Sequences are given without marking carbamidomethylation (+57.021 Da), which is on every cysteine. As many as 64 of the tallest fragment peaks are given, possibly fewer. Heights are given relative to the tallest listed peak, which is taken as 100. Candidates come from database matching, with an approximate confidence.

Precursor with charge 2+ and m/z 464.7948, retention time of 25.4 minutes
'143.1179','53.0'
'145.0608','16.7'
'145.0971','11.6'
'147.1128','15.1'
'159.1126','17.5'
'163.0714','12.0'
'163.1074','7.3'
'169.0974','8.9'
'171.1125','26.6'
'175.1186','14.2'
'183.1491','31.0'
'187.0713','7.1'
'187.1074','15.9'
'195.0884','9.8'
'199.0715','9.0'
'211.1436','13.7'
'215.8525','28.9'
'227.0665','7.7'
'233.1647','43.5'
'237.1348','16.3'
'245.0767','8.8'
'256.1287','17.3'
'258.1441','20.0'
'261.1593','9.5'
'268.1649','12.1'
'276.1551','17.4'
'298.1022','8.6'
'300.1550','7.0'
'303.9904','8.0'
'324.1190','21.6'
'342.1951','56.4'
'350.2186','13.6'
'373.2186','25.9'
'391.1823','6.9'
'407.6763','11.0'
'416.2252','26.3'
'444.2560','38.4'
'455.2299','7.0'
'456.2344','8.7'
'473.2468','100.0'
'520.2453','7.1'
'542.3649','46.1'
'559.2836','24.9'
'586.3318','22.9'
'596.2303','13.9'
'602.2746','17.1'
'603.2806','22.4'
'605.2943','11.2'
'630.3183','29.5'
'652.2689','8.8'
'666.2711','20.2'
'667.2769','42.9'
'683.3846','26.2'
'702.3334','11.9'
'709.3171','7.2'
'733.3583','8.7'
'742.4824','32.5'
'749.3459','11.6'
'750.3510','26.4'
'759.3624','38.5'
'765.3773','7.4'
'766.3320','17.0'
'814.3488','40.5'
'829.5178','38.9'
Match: VSSLPAVKK - 90%
Chemical formula: C42H77N11O12 | Calculated monoisotopic mass: 927.5753 Da | Share of listed intensity explained: 15% | Source protein: Glutathione S-transferase A2 (GSTA2, O18879) | Residues: 188-196 | Taxon: Bos taurus | Order taken from the database: S3-L4, P5-K8
Marked peaks: y1 (147.1128), a2 (159.1126), b2-H2O (169.0974), b2 (187.1074), b3-H2O (256.1287), y5 (542.3649), y7 (742.4824), y8 (829.5178)

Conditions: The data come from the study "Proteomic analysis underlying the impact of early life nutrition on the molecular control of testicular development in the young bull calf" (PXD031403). The sample was prepared from Bos taurus. Recorded for this sample: material: testes parenchyma. Protease used: trypsin. Note that the data were acquired on Q Exactive with HCD fragmentation.